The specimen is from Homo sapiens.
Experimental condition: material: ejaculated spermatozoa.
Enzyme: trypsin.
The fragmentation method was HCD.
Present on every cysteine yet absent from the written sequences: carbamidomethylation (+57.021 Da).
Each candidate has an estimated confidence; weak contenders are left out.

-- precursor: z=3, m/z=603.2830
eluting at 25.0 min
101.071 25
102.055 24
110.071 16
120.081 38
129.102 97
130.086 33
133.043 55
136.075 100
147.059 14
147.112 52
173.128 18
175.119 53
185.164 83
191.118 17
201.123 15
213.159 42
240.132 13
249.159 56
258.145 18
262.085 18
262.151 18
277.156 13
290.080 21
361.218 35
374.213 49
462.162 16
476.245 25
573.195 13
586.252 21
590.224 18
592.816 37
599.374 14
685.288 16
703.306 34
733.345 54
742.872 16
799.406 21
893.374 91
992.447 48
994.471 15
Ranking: {"QCTEALIVCEQDVSR": 0.99}
PTMs: only the fixed ones
Molecular formula: C72H122N22O28S2
Calculated monoisotopic mass: 1806.8240 Da
Mass error: +1.7 ppm
Explained intensity: 37%
Cleavages seen: 9 of 14
Neutral mass: 1806.827 Da
Peak labels:
175.12  y1+
262.15  y2+
361.22  y3+
476.25  y4+
733.35  y6+
893.37  y7+
992.45  y8+
590.22  b5+
703.31  b6+
573.20  b5-NH3+
101.07  a1+
462.16  int. CTEA
102.06  immonium E
133.04  immonium C(cam)